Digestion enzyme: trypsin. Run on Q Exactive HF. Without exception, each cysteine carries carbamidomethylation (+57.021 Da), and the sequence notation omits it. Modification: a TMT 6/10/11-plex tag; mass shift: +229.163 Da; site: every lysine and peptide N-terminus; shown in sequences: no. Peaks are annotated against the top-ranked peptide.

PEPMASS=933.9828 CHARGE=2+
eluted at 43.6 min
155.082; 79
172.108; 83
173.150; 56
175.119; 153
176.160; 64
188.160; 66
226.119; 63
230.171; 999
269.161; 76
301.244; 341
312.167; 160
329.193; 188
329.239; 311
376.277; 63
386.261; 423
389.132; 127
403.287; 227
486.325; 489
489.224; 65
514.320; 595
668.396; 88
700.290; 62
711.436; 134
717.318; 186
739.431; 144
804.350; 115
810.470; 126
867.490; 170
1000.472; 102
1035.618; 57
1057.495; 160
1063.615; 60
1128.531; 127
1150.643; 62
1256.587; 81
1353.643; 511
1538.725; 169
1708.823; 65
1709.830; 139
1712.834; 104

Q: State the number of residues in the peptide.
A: 17 amino acid residues.

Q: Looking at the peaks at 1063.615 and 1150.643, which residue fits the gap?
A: The separation is 87.028, consistent with serine (S) at residue mass 87.032.

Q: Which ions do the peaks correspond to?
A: 175.119 y1 | 329.193 y3 | 489.224 y4 | 717.318 y6 | 804.350 y7 | 1000.472 y9 | 1057.495 y10 | 1128.531 y11 | 1256.587 y13 | 1353.643 y14 | 1538.725 y16 | 329.239 b1 | 386.261 b2 | 514.320 b3 | 668.396 b5 | 739.431 b6 | 810.470 b7 | 867.490 b8 | 1063.615 b10 | 1150.643 b11 | 312.167 y3-NH3 | 700.290 y6-NH3 | 301.244 a1 | 486.325 a3 | 711.436 a6 | 1035.618 a10 | 155.082 PG internal | 226.119 QP internal | 389.132 PMC internal | 230.171 cleaved tag

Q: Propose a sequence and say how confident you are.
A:
1. VGQPGAAGPVSPMCPGR - 99%